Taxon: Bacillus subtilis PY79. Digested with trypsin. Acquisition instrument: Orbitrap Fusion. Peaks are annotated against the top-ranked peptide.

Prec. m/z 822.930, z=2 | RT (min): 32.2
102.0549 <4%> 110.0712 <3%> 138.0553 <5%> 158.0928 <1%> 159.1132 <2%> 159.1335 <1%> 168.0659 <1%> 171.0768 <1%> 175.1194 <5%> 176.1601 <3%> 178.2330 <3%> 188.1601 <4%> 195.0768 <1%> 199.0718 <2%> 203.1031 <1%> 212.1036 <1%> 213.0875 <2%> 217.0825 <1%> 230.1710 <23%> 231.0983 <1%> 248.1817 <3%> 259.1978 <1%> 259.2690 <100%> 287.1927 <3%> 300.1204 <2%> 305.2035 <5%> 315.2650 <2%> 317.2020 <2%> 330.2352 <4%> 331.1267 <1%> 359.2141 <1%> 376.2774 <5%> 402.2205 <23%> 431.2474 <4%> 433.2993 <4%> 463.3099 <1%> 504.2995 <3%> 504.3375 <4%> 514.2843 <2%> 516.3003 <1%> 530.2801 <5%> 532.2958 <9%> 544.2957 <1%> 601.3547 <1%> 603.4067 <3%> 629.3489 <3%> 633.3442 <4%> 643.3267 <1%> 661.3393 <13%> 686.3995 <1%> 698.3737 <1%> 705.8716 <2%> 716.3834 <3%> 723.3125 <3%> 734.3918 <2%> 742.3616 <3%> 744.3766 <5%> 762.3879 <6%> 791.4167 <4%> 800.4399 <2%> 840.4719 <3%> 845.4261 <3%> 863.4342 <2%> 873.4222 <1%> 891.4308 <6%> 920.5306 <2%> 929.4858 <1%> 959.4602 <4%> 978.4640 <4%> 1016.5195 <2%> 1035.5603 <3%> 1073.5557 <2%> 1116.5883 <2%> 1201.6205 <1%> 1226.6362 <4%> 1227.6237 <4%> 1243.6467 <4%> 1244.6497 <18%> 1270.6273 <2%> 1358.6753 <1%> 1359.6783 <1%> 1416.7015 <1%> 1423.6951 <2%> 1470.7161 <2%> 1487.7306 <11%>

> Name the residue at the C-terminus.
Arginine, written R.

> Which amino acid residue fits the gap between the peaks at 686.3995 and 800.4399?
The gap is 114.0404, which matches asparagine (N), residue mass 114.0429.

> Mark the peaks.
402.2205 is b2, 230.1710 is whole tag, 175.1194 is y1, 530.2801 is b3, 959.4602 is b7, 1243.6467 is y11, 102.0549 is imm(E), 629.3489 is b4, 845.4261 is b6, 716.3834 is b5, 287.1927 is b1, 800.4399 is y7, 1016.5195 is y9, 158.0928 is y1-NH3, 1359.6783 is y12 iso1, 698.3737 is b5-H2O, 601.3547 is a4, 929.4858 is y8, 259.1978 is a1, 1358.6753 is y12, 686.3995 is y6

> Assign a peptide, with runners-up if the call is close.
- [+229.1629]-GN[+0.9840]QVSENLQQAAR: confident

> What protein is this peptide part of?
Cortical fragment-lytic enzyme (sleL, P37531), residues 113 to 125 (shared; other genes: 1).

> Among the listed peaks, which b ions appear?
b1, b2, b3, b4, b5, b6 and b7.

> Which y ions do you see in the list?
y1, y6, y7, y8, y9, y11 and y12.